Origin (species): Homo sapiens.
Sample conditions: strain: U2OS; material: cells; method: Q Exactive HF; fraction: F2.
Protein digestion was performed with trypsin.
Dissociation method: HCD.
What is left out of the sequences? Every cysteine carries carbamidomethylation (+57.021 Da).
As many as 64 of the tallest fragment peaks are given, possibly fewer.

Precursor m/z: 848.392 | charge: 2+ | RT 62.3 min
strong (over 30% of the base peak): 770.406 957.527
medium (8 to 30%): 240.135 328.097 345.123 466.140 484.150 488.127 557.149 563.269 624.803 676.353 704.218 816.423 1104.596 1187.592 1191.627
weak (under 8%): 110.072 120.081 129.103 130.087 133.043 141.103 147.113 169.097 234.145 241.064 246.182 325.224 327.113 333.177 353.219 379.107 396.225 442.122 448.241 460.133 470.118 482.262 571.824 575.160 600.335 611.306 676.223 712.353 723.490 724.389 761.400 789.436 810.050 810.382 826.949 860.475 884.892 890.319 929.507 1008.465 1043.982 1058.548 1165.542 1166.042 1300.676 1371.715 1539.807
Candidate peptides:
#1 CPSCSFPALLDSDVK [firm]
Chemical formula: C72H114N18O25S2 | Monoisotopic mass: 1694.7644 Da | Intensity explained: 38% | Source protein: E3 ubiquitin-protein ligase RNF216 (RNF216, Q9NWF9) | Protein positions: 605-619 | Protein's organism: Homo sapiens | Neutral mass: 1694.769 Da | Order not shown by the fragments: C1-S3, S12-D13
Annotation:
* 147.113 = y1
* 246.182 = y2
* 448.241 = y4
* 563.269 = y5
* 676.353 = y6
* 789.436 = y7
* 860.475 = y8
* 957.527 = y9
* 1104.596 = y10
* 1191.627 = y11
* 345.123 = b3
* 129.103 = y1-18
* 130.087 = y1-17
* 327.113 = b3-18
* 133.043 = a1
* 120.081 = Imm-F